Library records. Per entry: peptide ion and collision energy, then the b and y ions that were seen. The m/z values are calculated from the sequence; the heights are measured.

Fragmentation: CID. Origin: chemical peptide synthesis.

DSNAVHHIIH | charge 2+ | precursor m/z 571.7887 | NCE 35
m=269.161 h=16 <y2>, m=317.109 h=6 <b3>, m=328.685 h=2 <y5^2>, m=378.219 h=1 <y6^2>, m=382.245 h=10 <y3>, m=388.146 h=23 <b4>
m=413.738 h=5 <y7^2>, m=437.712 h=4 <b8^2>, m=470.759 h=16 <y8^2>, m=487.215 h=11 <b5>, m=494.254 h=6 <b9^2>, m=514.275 h=58 <y9^2>
m=519.304 h=30 <y4>, m=624.274 h=20 <b6>, m=656.363 h=50 <y5>, m=755.431 h=22 <y6>, m=761.333 h=14 <b7>, m=826.468 h=8 <y7>
m=874.417 h=31 <b8>, m=940.511 h=1 <y8>, m=987.501 h=100 <b9>

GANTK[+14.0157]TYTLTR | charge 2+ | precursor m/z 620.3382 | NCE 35
m=175.119 h=2 <y1>, m=243.109 h=2 <b3>, m=243.637 h=6 <b5^2>, m=276.167 h=14 <y2>, m=327.184 h=3 <y5^2>, m=344.156 h=9 <b4>
m=377.708 h=2 <y6^2>, m=389.251 h=13 <y3>, m=426.217 h=19 <b8^2>, m=448.764 h=21 <y7^2>, m=482.759 h=9 <b9^2>, m=486.267 h=8 <b5>
m=490.298 h=37 <y4>, m=499.287 h=27 <y8^2>, m=533.282 h=12 <b10^2>, m=556.309 h=97 <y9^2>, m=587.315 h=52 <b6>, m=591.828 h=11 <y10^2>
m=653.362 h=27 <y5>, m=750.378 h=15 <b7>, m=754.409 h=100 <y6>, m=851.426 h=9 <b8>, m=896.520 h=25 <y7>, m=964.510 h=16 <b9>
m=997.568 h=12 <y8>, m=1065.557 h=9 <b10>, m=1111.611 h=4 <y9>

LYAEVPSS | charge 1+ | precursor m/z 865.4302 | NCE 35
m=277.155 h=1 <b2>, m=290.135 h=7 <y3>, m=348.192 h=3 <b3>, m=389.203 h=4 <y4>, m=477.234 h=10 <b4>, m=576.303 h=100 <b5>
m=589.283 h=2 <y6>, m=673.356 h=3 <b6>, m=760.388 h=4 <b7>

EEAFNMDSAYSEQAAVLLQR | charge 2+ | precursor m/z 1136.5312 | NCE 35
m=330.130 h=1 <b3>, m=416.262 h=22 <y3>, m=477.198 h=2 <b4>, m=529.346 h=100 <y4>, m=591.241 h=2 <b5>, m=628.414 h=30 <y5>
m=699.451 h=30 <y6>, m=718.381 h=1 <y13^2>, m=722.281 h=4 <b6>, m=770.488 h=27 <y7>, m=775.894 h=2 <y14^2>, m=837.308 h=9 <b7>
m=841.414 h=3 <y15^2>, m=898.547 h=34 <y8>, m=924.340 h=5 <b8>, m=971.970 h=8 <y17^2>, m=995.378 h=14 <b9>, m=1007.489 h=11 <y18^2>
m=1027.589 h=21 <y9>, m=1114.621 h=93 <y10>, m=1158.441 h=8 <b10>, m=1245.473 h=4 <b11>, m=1277.685 h=80 <y11>, m=1348.722 h=24 <y12>
m=1374.515 h=9 <b12>, m=1435.754 h=34 <y13>, m=1502.574 h=12 <b13>, m=1550.781 h=39 <y14>, m=1573.611 h=10 <b14>, m=1644.648 h=16 <b15>
m=1681.821 h=12 <y15>, m=1743.717 h=50 <b16>, m=1795.864 h=7 <y16>, m=1856.801 h=15 <b17>, m=1969.885 h=7 <b18>